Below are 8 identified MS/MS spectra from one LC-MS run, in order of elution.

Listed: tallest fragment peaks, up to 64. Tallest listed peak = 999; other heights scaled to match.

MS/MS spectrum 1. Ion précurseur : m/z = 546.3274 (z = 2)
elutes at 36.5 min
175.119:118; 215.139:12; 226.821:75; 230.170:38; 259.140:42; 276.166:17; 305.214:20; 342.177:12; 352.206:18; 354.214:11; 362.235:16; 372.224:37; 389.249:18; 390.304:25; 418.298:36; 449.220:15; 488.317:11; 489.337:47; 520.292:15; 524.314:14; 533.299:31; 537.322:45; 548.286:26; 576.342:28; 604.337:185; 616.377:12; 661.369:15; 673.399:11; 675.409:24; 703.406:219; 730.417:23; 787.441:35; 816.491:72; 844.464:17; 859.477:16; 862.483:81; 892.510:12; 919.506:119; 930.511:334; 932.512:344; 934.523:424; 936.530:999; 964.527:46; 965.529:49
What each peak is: y1 +R 175.12 | y2 +T 276.17 | y3 +L 389.25 | y4 +V 488.32 | y6 +GA 616.38 | y7 +G 673.40 | y8 +G 730.42 | b1 +(tmtpro)-G 362.24 | b4 +GGG 533.30 | b5 +A 604.34 | b6 +V 703.41 | b7 +L 816.49 | y2-17 259.14 | y3-17 372.22 | a5 576.34 | a6 675.41 | p-18^2 537.32 | cleaved tag 305.21
Ranked matches: {"(tmtpro)-GGGGAVLTR": 0.99}
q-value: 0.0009 | Measured neutral mass: 1090.640 Da

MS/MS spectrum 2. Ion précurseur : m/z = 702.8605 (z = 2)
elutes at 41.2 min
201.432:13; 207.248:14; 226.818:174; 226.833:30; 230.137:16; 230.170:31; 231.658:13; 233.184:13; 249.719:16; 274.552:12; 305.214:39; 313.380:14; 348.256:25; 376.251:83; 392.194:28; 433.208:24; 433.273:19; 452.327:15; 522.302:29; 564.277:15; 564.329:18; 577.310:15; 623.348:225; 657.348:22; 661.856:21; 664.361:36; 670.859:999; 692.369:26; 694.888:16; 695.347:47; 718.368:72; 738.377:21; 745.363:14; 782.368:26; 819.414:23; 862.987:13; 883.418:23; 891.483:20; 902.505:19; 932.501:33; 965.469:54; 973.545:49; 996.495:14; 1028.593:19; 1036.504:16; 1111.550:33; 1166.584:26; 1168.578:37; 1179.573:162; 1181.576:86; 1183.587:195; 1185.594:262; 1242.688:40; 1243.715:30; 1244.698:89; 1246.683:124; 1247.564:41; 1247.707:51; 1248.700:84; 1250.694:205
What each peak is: y4 522.30 | y5 +T 623.35 | y6 +D 738.38 | b1 +(tmtpro)-A 376.25 | b5 782.37 | b6 +T 883.42 | b7 +L 996.50 | y3-17 392.19 | y9-64 965.47 | b5-64 718.37 | b6-64 819.41 | b7-64 932.50 | a1 348.26 | p-64^2 670.86 | cleaved tag 305.21
Ranked matches: {"(tmtpro)-ASGM(ox)DTLYAR": 0.90}
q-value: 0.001 | Measured neutral mass: 1403.706 Da

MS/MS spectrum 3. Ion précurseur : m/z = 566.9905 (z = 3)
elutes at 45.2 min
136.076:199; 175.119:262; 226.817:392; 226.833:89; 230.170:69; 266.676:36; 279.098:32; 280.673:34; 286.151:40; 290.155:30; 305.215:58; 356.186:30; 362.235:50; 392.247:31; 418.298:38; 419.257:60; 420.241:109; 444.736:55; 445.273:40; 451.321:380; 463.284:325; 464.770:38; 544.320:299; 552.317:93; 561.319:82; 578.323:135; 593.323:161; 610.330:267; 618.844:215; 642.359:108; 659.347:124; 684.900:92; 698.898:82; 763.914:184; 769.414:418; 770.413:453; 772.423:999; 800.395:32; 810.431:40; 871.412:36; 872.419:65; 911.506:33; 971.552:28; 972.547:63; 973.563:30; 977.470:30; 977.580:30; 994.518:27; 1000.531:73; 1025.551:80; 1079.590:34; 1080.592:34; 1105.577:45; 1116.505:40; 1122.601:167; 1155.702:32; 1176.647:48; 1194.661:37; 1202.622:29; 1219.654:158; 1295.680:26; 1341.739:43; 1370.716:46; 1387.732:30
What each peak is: y1 +R 175.12 | y4 +QLQ 544.32 | y5 +D 659.35 | y7^2 +LR 464.77 | y10^2 +PPN 618.84 | b1 +(tmtpro)-G 362.24 | b2 +T 463.28 | b8^2 578.32 | b9^2 +Q 642.36 | b10^2 +L 698.90 | y2-17 286.15 | y7-17 911.51 | y8-17 1025.55 | y9-17 1122.60 | y10-17 1219.65 | y10-17^2 610.33 | b2-18 445.27 | p-17^3 561.32 | cleaved tag 305.22
Ranked matches: {"(tmtpro)-GTPPNLRDQLQR": 0.99}
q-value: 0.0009 | Measured neutral mass: 1697.950 Da

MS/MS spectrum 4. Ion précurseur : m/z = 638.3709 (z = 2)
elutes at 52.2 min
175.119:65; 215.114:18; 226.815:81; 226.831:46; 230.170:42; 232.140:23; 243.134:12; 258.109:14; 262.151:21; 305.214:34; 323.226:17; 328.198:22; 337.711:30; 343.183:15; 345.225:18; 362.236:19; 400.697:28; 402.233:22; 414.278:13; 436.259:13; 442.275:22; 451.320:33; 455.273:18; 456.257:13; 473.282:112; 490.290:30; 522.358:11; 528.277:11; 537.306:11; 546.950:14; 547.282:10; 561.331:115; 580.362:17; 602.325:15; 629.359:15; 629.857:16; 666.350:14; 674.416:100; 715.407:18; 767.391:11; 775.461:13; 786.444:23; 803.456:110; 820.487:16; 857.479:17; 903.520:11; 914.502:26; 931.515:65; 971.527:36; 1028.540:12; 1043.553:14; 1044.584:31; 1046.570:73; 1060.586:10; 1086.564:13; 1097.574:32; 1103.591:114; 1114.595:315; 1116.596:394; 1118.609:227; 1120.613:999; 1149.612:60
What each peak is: y1 +R 175.12 | y2 +G 232.14 | y3 +L 345.23 | y4 +Q 473.28 | y5 +E 602.33 | y6 +L 715.41 | y7 +A 786.44 | y8 +A 857.48 | y9 +G 914.50 | b1 +(tmtpro)-G 362.24 | b3 +GA 490.29 | b4 +A 561.33 | b5 +L 674.42 | b6 +E 803.46 | b7 +Q 931.52 | y2-17 215.11 | y3-17 328.20 | y4-18 455.27 | y4-17 456.26 | a6 775.46 | a7 903.52 | p-18^2 629.36 | p-17^2 629.86 | cleaved tag 305.21
Ranked matches: {"(tmtpro)-GGAALEQLGR": 0.99}
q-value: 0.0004 | Measured neutral mass: 1274.727 Da

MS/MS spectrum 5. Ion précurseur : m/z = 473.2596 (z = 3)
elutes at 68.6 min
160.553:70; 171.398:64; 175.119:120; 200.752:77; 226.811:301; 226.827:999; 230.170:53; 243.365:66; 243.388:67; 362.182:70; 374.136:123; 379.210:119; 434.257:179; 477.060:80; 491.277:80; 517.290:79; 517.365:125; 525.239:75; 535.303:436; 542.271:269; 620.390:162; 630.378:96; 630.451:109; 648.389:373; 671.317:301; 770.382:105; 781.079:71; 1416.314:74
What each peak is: y1 +R 175.12 | y3 +GF 379.21 | y4 +Y 542.27 | y5 +E 671.32 | y6 +V 770.38 | b1 +(tmtpro)-E 434.26 | b2 +T 535.30 | b3 +L 648.39 | y3-17 362.18 | b2-18 517.29 | b3-18 630.38 | a3 620.39
Ranked matches: {"(tmtpro)-ETLVEYGFR": 0.99}
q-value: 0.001 | Measured neutral mass: 1416.757 Da

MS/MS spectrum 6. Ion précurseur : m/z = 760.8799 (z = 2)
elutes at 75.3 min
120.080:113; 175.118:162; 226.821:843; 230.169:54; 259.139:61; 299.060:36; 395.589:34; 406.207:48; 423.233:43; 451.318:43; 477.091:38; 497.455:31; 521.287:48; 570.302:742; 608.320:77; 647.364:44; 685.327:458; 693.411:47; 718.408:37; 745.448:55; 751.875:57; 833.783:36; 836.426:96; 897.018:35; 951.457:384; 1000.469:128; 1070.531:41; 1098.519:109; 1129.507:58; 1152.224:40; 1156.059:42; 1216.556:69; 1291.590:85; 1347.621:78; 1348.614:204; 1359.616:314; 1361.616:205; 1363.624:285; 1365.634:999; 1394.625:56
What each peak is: y1 +R 175.12 | y3 +FT 423.23 | y4 +F 570.30 | y5 +D 685.33 | y8 +SLD 1000.47 | y9 +E 1129.51 | b2 +(tmtpro)-SE 521.29 | b3 +S 608.32 | b5 +LD 836.43 | b6 +D 951.46 | b7 +F 1098.52 | y2-17 259.14 | y3-17 406.21 | a7 1070.53 | p-18^2 751.88 | imm F 120.08
Ranked matches: {"(tmtpro)-SESLDDFFTR": 0.99}
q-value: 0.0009 | Measured neutral mass: 1519.745 Da

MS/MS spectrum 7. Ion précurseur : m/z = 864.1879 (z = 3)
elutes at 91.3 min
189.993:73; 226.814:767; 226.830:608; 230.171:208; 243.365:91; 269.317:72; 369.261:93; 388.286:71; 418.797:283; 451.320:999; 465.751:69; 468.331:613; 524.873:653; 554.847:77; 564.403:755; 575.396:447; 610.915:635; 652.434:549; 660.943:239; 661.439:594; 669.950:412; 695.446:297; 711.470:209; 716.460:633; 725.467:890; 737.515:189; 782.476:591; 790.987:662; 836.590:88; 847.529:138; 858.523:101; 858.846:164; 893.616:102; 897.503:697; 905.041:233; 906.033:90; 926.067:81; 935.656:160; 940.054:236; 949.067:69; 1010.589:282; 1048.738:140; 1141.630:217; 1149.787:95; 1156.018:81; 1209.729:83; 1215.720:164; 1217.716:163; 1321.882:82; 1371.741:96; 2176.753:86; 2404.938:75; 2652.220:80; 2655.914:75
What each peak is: y1 +K(tmtpro) 451.32 | y2 +I 564.40 | y3 +M 695.45 | y4 +S 782.48 | y5 +D 897.50 | y6 +L 1010.59 | y7 +M 1141.63 | b1 +(tmtpro)-K(tmtpro) 737.52 | b1^2 369.26 | b2 +V 836.59 | b2^2 418.80 | b3 +V 935.66 | b3^2 468.33 | b4 +I 1048.74 | b4^2 524.87 | b5 +T 1149.79 | b5^2 575.40 | b6^2 +A 610.92 | b7 +T 1321.88 | b7^2 661.44 | b8^2 +Q 725.47 | b9^2 +M 790.99 | b10^2 +L 847.53 | b11^2 +D 905.04 | b7-18^2 652.43 | b8-18^2 716.46 | b12-17^2 940.05
Ranked matches: {"(tmtpro)-K(tmtpro)VVITATQMLDSMIK(tmtpro)": 0.99}
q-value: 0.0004 | Measured neutral mass: 2589.542 Da

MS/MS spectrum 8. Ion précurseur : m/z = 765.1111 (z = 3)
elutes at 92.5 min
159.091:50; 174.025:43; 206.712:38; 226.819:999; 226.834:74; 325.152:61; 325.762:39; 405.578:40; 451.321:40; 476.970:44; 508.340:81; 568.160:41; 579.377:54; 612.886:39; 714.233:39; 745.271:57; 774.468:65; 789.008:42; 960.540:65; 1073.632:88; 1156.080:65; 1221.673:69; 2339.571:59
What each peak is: y1 +K(tmtpro) 451.32 | y2 +G 508.34 | y3 +A 579.38 | b4 774.47 | b5 +W 960.54 | b6 +L 1073.63 | imm W 159.09
Ranked matches: {"(tmtpro)-NLIEWLPGSTIWAGK(tmtpro)": 0.90}
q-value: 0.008 | Measured neutral mass: 2292.311 Da

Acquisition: Protein digestion was performed with trypsin. MS/MS acquired on Orbitrap Fusion Lumos.